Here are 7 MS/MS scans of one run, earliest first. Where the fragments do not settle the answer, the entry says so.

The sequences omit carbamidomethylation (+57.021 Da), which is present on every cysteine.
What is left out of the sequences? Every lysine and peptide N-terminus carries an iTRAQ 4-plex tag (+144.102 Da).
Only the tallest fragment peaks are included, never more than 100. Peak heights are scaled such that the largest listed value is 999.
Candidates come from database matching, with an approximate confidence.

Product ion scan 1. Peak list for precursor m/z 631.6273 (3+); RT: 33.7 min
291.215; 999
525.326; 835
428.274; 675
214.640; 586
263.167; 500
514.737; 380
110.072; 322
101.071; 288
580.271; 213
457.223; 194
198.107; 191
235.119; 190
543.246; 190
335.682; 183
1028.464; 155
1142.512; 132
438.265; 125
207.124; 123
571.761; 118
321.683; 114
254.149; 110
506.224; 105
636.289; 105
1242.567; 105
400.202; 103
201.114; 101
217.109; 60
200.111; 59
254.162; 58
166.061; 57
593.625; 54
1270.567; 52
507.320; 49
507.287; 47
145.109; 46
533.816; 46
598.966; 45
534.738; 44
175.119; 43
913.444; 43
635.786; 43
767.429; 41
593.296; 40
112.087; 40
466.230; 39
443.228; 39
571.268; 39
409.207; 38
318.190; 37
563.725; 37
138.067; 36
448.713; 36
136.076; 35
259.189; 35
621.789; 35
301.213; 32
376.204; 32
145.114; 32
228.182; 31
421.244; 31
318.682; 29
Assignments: y(1) 291.215, y(2) 428.274, y(2)(2+) 214.640, y(3) 525.326, y(3)(2+) 263.167, y(6) 767.429, b(1) 301.213, b(2) 438.265, b(7)(2+) 563.725, y(3)-H2O 507.320, y(4)-NH3(2+) 318.682, y(10)-NH3(2+) 636.289, b(2)-NH3 421.244, b(3)-H3PO4 507.287, b(3)-H3PO4(2+) 254.149, b(4)-H3PO4(2+) 335.682, b(5)-H3PO4(2+) 400.202, b(6)-H3PO4 913.444, b(6)-H3PO4(2+) 457.223, b(7)-H3PO4 1028.464, b(7)-H3PO4(2+) 514.737, b(8)-H3PO4(2+) 543.246, b(9)-H3PO4 1142.512, b(9)-H3PO4(2+) 571.761, b(10)-H3PO4 1270.567, b(10)-H3PO4(2+) 635.786, parent-H3PO4(3+) 598.966, int. PH-CO 207.124, int. PH 235.119, immonium Q 101.071, immonium H 110.072, immonium R-NH3 112.087, immonium Y 136.076, tag ion 145.109
Top hit: RHS(ph)YENDGGQPHK - confident
Modified residues: phosphorylation on S3
Elemental formula: C71[13C]6H118N25[15N]2O27P
Calculated mass: 1891.8570 Da
Order not shown by the fragments: S3-D7, G8-Q10

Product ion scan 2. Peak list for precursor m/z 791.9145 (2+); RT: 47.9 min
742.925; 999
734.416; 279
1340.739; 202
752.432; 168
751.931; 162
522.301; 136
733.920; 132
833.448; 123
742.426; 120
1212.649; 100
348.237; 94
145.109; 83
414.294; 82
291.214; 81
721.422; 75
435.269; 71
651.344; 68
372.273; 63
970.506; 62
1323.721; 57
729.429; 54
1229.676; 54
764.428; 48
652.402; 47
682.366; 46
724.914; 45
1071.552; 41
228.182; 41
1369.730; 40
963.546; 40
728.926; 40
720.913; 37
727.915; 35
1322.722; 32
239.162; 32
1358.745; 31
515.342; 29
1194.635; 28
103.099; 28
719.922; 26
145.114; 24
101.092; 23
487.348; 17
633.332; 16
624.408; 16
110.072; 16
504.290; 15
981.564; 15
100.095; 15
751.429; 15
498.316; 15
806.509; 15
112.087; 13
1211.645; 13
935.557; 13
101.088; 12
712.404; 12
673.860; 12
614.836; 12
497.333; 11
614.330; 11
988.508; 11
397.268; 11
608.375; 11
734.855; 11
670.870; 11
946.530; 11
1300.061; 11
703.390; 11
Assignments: y(1) 291.214, y(2) 348.237, y(3) 435.269, y(4) 522.301, y(5) 651.344, y(6) 764.428, b(2) 414.294, b(3) 515.342, b(4) 652.402, y(4)-H2O 504.290, y(5)-H2O 633.332, y(7)-H3PO4 833.448, y(8)-H3PO4 970.506, y(9)-H3PO4 1071.552, y(10)-H3PO4(2+) 614.330, b(2)-NH3 397.268, b(3)-H2O 497.333, b(3)-NH3 498.316, b(5)-H3PO4 721.422, b(7)-H3PO4 963.546, b(10)-H3PO4 1194.635, a(3) 487.348, a(4) 624.408, parent-H3PO4(2+) 742.925, immonium H 110.072, immonium R-NH3 112.087, tag ion 145.109, y(10)-H3PO4(2+)+i 614.836
Top hit: LRTHS(ph)IESSGK - confident
Modified residues: phosphorylation on S5
Elemental formula: C58[13C]6H112N19[15N]2O23P
Calculated mass: 1581.8120 Da
Order not shown by the fragments: L1-R2

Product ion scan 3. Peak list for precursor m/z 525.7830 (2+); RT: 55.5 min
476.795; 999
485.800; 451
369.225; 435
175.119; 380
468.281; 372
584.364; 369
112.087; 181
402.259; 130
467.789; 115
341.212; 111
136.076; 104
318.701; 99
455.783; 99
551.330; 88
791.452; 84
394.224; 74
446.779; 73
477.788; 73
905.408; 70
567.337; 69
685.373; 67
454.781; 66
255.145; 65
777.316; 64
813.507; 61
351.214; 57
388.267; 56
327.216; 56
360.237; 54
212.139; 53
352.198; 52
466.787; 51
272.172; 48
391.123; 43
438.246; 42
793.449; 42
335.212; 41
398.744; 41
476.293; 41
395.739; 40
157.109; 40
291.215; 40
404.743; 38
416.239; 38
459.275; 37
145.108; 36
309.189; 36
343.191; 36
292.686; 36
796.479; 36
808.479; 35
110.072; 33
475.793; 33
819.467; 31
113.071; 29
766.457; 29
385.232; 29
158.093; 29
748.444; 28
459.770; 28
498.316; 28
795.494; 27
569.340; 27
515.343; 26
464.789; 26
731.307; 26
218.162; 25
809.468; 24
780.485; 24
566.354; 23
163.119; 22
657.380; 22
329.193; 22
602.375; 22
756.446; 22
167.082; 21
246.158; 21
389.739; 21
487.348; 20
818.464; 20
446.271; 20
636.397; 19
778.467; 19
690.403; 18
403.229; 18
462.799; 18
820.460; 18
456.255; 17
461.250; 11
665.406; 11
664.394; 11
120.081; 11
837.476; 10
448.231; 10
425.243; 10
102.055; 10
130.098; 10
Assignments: y(1) 175.119, y(2) 272.172, y(3) 369.225, b(1) 246.158, b(2) 402.259, b(3) 515.343, y(1)-H2O 157.109, y(1)-NH3 158.093, y(2)-NH3 255.145, y(3)-H2O 351.214, y(3)-NH3 352.198, y(4)-H3PO4 438.246, y(5)-H3PO4 551.330, b(2)-NH3 385.232, b(3)-NH3 498.316, b(4)-H3PO4 584.364, b(4)-H3PO4(2+) 292.686, b(5)-H3PO4(2+) 341.212, b(6)-H3PO4 778.467, b(6)-H3PO4(2+) 389.739, a(1) 218.162, a(3) 487.348, parent-H3PO4(2+) 476.795, immonium R-NH3 112.087, tag ion 145.108
Top hit: TRLS(ph)PPR - confident
Modified residues: phosphorylation on S4
Elemental formula: C39[13C]3H76N14[15N]O14P
Calculated mass: 1049.5505 Da
Order not shown by the fragments: none

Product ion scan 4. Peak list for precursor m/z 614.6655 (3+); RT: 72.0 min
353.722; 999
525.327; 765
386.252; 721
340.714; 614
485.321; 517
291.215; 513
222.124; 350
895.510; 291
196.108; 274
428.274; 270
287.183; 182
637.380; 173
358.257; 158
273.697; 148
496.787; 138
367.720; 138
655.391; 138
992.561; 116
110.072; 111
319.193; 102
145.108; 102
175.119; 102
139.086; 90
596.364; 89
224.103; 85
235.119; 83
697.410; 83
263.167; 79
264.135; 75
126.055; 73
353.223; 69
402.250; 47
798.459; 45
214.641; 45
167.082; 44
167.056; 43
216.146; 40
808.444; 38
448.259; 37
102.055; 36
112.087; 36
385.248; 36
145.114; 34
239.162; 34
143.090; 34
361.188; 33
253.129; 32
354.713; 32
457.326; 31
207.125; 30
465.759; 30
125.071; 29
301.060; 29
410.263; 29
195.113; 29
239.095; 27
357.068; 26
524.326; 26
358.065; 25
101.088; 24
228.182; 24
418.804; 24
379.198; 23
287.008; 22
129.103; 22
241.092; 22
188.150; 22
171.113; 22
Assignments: y(1) 291.215, y(2) 428.274, y(2)(2+) 214.641, y(3) 525.327, y(3)(2+) 263.167, y(4) 596.364, y(5) 697.410, y(6) 798.459, y(7) 895.510, y(7)(2+) 448.259, y(8) 992.561, y(8)(2+) 496.787, b(1) 216.146, b(2) 287.183, b(3) 386.252, b(4) 485.321, y(2)-H2O 410.263, b(6)-H3PO4 655.391, a(1) 188.150, a(3) 358.257, a(4) 457.326, int. AV 171.113, int. PP 195.113, int. PH-CO 207.125, int. PH 235.119, immonium H 110.072, tag ion 145.108
Top hit: AAVVTS(ph)PPPTTAPHK - probable; or AAVVT(ph)SPPPTTAPHK - unlikely
The fragments leave the site open.
Modified residues: phosphorylation on S6
Elemental formula: C74[13C]6H133N20[15N]2O25P
Calculated mass: 1840.9692 Da
Order not shown by the fragments: T5-P7

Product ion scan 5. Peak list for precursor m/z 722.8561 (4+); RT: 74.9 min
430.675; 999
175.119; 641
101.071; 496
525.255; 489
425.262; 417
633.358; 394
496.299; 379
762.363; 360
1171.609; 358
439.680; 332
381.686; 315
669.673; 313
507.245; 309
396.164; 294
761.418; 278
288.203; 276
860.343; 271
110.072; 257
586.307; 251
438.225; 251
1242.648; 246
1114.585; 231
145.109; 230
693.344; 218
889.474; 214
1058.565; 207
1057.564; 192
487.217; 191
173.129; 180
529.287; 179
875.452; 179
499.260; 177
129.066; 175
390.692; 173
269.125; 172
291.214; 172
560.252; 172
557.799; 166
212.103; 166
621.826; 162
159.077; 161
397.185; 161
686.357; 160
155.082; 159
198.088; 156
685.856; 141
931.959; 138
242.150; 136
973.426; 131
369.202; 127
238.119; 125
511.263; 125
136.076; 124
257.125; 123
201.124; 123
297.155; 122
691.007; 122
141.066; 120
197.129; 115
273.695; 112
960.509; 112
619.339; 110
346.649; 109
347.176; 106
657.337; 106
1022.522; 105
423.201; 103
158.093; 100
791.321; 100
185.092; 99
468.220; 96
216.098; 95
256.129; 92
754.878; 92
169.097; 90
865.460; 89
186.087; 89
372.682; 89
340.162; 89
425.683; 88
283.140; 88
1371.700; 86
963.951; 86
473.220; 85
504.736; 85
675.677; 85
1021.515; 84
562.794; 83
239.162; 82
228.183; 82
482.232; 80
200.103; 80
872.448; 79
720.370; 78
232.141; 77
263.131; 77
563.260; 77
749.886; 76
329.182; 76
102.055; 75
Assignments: y(1) 175.119, y(2) 288.203, y(3) 425.262, y(4) 496.299, y(5) 633.358, y(6) 761.418, y(7) 889.474, y(8) 960.509, y(9) 1057.564, y(9)(2+) 529.287, y(10) 1114.585, y(10)(2+) 557.799, y(11) 1171.609, y(11)(2+) 586.307, y(12) 1242.648, y(12)(2+) 621.826, y(14)(2+) 685.856, y(16)(2+) 749.886, b(1) 232.141, b(2) 369.202, b(6) 791.321, b(6)(2+) 396.164, b(7)(2+) 439.680, b(9)(2+) 560.252, y(1)-NH3 158.093, y(7)-NH3 872.448, b(3)-H3PO4 438.225, b(4)-H3PO4 525.255, b(4)-H3PO4(2+) 263.131, b(6)-H3PO4 693.344, b(6)-H3PO4(2+) 347.176, b(7)-H2O 860.343, b(7)-H3PO4(2+) 390.692, b(7)-H2O(2+) 430.675, b(8)-H2O 973.426, b(8)-H2O(2+) 487.217, b(9)-H3PO4 1021.515, b(9)-H3PO4(2+) 511.263, int. GA 129.066, int. AS-H2O 141.066, int. GP 155.082, int. AS 159.077, int. PA 169.097, int. SL-CO 173.129, int. SP 185.092, int. GAG 186.087, int. GTG-H2O 198.088, int. AQ 200.103, int. SL 201.124, int. GGP 212.103, int. GTG 216.098, int. SPA-H2O 238.119, int. LQ 242.150, int. SPA 256.129, int. QQ 257.125, int. AGGP 283.140, int. PAQ 297.155, int. SLQ 329.182, immonium Q 101.071, immonium H 110.072, tag ion 145.109, y(14)(2+)+i 686.357, b(9)-H3PO4+i 1022.522, y(9)+i 1058.565
Top hit: SHS(ph)SPASLQLGTGAGAAGGPAQQHAHLR - possible; or SHSS(ph)PASLQLGTGAGAAGGPAQQHAHLR - possible
The fragments leave the site open.

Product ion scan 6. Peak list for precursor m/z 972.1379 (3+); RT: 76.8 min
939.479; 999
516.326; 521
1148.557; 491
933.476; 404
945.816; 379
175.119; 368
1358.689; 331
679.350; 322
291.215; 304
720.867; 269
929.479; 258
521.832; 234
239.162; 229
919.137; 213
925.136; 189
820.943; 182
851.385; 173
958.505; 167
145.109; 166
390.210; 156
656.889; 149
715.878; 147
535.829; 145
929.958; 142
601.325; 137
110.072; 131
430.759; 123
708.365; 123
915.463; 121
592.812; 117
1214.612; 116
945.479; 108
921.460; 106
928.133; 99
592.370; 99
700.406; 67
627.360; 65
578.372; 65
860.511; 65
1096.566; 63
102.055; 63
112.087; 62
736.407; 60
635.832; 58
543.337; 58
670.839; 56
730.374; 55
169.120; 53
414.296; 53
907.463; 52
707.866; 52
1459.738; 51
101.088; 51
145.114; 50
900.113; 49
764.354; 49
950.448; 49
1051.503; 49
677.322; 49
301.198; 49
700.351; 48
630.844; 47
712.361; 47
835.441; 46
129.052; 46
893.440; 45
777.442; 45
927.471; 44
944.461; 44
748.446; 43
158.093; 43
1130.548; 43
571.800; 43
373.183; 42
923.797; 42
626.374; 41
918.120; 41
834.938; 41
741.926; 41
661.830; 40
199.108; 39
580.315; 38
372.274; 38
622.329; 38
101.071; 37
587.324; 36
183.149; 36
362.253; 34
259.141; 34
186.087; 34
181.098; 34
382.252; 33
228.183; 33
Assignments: y(1) 175.119, y(3) 390.210, y(6) 677.322, y(7) 764.354, y(8) 851.385, y(9) 950.448, y(10) 1051.503, y(11) 1148.557, y(13) 1358.689, y(14) 1459.738, y(14)(2+) 730.374, b(2) 414.296, b(3) 543.337, b(7) 958.505, b(9)(2+) 601.325, y(1)-NH3 158.093, y(2)-NH3 259.141, y(3)-NH3 373.183, y(11)-H2O 1130.548, y(13)-H2O(2+) 670.839, y(18)-H3PO4(2+) 929.958, b(9)-NH3(2+) 592.812, b(10)-H3PO4(2+) 635.832, b(11)-H3PO4(2+) 679.350, b(14)-H3PO4(2+) 834.938, parent-H3PO4(3+) 939.479, immonium Q 101.071, immonium E 102.055, immonium R-NH3 112.087, tag ion 145.109, b(14)-H3PO4(2+)+i 835.441
Top hit: LREQGTESRS(ph)STPLPTVSSSAENTR - possible; or LREQGTESRSS(ph)TPLPTVSSSAENTR - possible
The fragments leave the site open.

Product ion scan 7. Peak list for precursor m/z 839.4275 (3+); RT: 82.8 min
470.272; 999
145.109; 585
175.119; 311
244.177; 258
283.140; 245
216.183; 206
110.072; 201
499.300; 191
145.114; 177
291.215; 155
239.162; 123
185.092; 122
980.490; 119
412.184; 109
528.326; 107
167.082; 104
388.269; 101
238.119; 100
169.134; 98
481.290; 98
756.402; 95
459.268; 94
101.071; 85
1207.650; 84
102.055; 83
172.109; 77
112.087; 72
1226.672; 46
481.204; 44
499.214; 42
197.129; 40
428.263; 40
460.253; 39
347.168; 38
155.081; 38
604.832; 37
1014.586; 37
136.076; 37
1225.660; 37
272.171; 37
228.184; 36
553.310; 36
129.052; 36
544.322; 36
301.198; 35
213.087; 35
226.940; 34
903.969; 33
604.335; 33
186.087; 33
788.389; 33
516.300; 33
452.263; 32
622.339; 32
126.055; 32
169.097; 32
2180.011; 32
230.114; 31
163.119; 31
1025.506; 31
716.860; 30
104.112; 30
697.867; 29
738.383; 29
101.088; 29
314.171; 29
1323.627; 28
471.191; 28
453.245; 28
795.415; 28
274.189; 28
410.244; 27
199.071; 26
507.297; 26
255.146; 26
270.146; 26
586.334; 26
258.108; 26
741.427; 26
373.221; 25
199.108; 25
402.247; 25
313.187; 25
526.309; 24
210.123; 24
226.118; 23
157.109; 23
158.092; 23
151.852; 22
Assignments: y(1) 175.119, y(3) 373.221, y(4) 470.272, b(1) 244.177, b(3) 428.263, b(4) 499.300, y(1)-H2O 157.109, y(1)-NH3 158.092, y(4)-H2O 452.263, y(4)-NH3 453.245, y(5)-H3PO4 553.310, y(8)-H3PO4(2+) 507.297, y(10)-H3PO4 1225.660, b(4)-H2O 481.290, b(9)-NH3 980.490, a(1) 216.183, int. APG 226.118, int. PGQ 283.140, int. PGQE 412.184, int. PGQES 499.214, int. PDTK 586.334, immonium Q 101.071, immonium E 102.055, immonium R-NH3 112.087, tag ion 145.109, y(10)-H3PO4+i 1226.672
Top hit: VPSAPGQESPVPDTKST(ph)PPTR - likely; or VPSAPGQES(ph)PVPDTKSTPPTR - unlikely; or VPSAPGQESPVPDT(ph)KSTPPTR - unlikely; or VPSAPGQESPVPDTKS(ph)TPPTR - unlikely
The fragments leave the site open.

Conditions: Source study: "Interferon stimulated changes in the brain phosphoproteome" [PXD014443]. Organism: Mus musculus. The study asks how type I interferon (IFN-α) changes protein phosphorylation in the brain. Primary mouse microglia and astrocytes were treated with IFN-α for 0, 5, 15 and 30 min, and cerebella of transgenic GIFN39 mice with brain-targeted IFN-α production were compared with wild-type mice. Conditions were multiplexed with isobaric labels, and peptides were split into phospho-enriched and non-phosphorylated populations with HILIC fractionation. The sample: material: primary astrocytes; extract: singly phosphorylated peptides; fraction: 2. Digestion of the proteins employed trypsin. These spectra were measured on Q Exactive.